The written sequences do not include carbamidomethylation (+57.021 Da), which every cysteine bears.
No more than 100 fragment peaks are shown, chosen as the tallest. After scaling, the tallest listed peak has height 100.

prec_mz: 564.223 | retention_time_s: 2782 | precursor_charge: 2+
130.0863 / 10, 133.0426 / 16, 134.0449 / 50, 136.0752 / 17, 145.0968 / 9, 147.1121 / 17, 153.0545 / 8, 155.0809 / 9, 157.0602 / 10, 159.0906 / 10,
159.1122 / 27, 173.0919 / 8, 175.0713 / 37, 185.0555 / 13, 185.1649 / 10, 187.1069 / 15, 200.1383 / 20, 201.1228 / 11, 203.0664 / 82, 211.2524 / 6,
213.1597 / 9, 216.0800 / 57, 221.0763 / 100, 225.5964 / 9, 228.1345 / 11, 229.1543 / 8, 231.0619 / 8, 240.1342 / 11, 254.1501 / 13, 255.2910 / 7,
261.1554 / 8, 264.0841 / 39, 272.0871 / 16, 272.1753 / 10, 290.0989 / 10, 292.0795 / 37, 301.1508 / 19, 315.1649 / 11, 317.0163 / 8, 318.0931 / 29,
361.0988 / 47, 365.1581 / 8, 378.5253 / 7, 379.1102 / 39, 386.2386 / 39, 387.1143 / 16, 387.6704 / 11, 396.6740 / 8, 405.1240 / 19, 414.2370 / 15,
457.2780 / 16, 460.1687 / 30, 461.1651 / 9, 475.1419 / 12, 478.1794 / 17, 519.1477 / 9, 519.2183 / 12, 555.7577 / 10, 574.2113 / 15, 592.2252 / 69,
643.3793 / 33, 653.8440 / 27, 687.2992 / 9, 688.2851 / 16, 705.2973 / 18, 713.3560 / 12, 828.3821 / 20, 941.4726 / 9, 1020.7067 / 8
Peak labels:
- y(1)+, 134.0449
- y(2)+, 221.0763
- b(2)+, 292.0795
- b(3)+, 379.1102
- b(4)+, 478.1794
- b(5)+, 592.2252
- b(6)+, 705.2973
- y(2)-H2O+, 203.0664
- y(3)-H2O+, 318.0931
- y(4)-H2O+, 405.1240
- b(3)-H2O+, 361.0988
- b(4)-H2O+, 460.1687
- b(5)-H2O+, 574.2113
- b(6)-H2O+, 687.2992
- b(6)-NH3+, 688.2851
- a(1)+, 133.0426
- a(2)+, 264.0841
- internal SV-CO, 159.1122
- internal SV, 187.1069
- internal NL-CO, 200.1383
- internal LS, 201.1228
- internal NL, 228.1345
- internal SDS-H2O, 272.0871
- internal SDS, 290.0989
- internal SVN, 301.1508
- internal NLS, 315.1649
- internal SVNL, 414.2370
Leading candidate: CMSVNLSDSD
Reliability: 99%
Competing matches: none
Molecular formula: C42H70N12O20S2
Share of listed intensity explained: 58%
Cleavages seen: 7 of 9
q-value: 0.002
From protein: Gremlin-2 (Grem2, O88273)
Residues: 157-166
Taxon: Mus musculus
Precursor neutral mass: 1126.431 Da

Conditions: The sample derives from Mus musculus. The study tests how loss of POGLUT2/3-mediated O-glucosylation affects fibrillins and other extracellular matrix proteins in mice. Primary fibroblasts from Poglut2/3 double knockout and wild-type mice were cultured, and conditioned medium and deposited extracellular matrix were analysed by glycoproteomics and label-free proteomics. The peptides result from digestion with trypsin. For these measurements the instrument was Q Exactive and fragmentation was done by HCD.